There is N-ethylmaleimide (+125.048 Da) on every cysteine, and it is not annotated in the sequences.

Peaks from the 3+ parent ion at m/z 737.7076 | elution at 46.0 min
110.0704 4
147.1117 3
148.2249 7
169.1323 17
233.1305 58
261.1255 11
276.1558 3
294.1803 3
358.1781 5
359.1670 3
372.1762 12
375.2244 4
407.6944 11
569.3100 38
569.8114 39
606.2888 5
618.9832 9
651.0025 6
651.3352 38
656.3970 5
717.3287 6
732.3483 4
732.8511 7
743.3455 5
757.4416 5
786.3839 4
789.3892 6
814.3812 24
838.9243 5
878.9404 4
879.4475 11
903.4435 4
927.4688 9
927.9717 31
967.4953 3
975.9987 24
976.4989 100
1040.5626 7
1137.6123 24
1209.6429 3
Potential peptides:
* M[+15.9949]LPPPDAQHAPPADTPAIVEK: near certain, 99%
Monoisotopic mass: 2210.1042 Da
Mass error: -1.4 ppm
Explained intensity: 46%
Bonds covered: 10 of 20
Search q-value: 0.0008
Measured neutral mass: 2210.101 Da
Order not shown by the fragments: M1-L2, P5-A10, P12-D14, P16-I18
Annotation: 110.07 is imm(H) | 147.11 is y1+ | 233.13 is a2+ | 261.13 is b2+ | 276.16 is y2+ | 294.18 is b3-CH4SO+ | 358.18 is b3+ | 375.22 is y3+ | 569.31 is y11++ | 569.81 is y11++ 13C | 606.29 is internal-PPPDAQ | 651.00 is y19+++ | 656.40 is y6+ | 757.44 is y7+ | 878.94 is y17++ | 927.47 is y18++ | 967.50 is y19-NH3++ | 976.00 is y19++ | 1040.56 is y10+ | 1137.61 is y11+

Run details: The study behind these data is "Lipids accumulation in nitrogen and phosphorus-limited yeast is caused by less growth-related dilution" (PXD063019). Organisms in this study: Yarrowia lipolytica and Rhodotorula toruloides. The sample: strain: IFO0880; material: cells; method: label-free data-dependent acquisition, Orbitrap Fusion Lumos. Cleavage enzyme: trypsin. Which fragmentation method? HCD.